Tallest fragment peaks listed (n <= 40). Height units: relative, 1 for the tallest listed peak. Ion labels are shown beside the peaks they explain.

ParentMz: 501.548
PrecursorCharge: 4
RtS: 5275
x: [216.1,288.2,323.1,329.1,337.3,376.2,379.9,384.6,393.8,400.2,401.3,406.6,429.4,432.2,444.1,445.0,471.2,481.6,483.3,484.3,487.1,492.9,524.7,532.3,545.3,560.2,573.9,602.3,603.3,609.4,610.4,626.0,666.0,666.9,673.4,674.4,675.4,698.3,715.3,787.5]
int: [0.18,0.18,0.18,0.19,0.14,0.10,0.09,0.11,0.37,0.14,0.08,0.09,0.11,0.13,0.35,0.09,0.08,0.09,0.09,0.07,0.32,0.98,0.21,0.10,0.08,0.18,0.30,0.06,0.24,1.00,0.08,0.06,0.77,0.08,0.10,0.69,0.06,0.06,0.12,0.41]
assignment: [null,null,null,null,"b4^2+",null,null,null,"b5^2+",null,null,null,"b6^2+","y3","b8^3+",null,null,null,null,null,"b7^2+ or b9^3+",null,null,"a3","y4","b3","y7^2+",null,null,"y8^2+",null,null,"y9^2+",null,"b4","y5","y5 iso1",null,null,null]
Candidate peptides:
#1 SK[TMT6plex]DLLADK[TMT6plex]ELWAR | secure, 99%
Modifications: a TMT 6/10/11-plex tag on K2 and a TMT 6/10/11-plex tag on K8 | Calculated mass: 2002.1617 Da | Explained intensity: 54% | Cleavages seen: 7 of 12 | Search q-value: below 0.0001 | Residues the ladder does not order: S1-D3, D7-K8, W11-R13

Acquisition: The sample derives from Homo sapiens. Sample conditions: strain: SH-SY5Y; material: cell lysate; extract: streptavidin enrichment of probe-labelled proteins. The enzyme used for digestion was trypsin. The spectra come from Orbitrap Fusion Lumos, and fragmentation was by CID. Fragment masses are of low resolution, good to about 0.5 m/z.